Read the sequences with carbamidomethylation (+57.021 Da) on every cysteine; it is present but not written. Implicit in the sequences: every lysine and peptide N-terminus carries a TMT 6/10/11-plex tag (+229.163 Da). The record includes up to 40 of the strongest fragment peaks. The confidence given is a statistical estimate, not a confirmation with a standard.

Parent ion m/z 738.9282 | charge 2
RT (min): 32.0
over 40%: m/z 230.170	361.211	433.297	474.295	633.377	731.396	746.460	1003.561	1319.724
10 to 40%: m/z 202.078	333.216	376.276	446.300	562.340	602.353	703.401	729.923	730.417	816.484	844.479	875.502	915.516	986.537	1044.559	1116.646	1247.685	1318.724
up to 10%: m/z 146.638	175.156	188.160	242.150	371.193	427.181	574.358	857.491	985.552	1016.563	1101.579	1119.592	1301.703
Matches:
1. MIQEIAEGK (0.99)
Mods: only the fixed ones | Molecular formula: C59[13C]8H115N13[15N]2O19S | Intensity explained: 82% | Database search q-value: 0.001 | Stretches of unproven order: none
Peaks accounted for: y1 (376.276); y2 (433.297); y3 (562.340); y4 (633.377); y5 (746.460); y6 (875.502); y7 (1003.561); y8 (1116.646); b1 (361.211); b2 (474.295); b3 (602.353); b4 (731.396); b5 (844.479); b6 (915.516); b7 (1044.559); b8 (1101.579); y6-H2O (857.491); y7-H2O (985.552); y7-NH3 (986.537); a1 (333.216); a2 (446.300); a3 (574.358); a4 (703.401); a5 (816.484); a7 (1016.563); p-H2O 2+ (729.923); p-NH3 2+ (730.417); internal IQ (242.150); internal IQE (371.193); cleaved tag (230.170)

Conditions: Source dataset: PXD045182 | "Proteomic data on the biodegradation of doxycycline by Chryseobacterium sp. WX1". The material is from Chryseobacterium sp. P567. The digestion used trypsin. The instrument in this experiment was Orbitrap Exploris 480; ions were fragmented by HCD.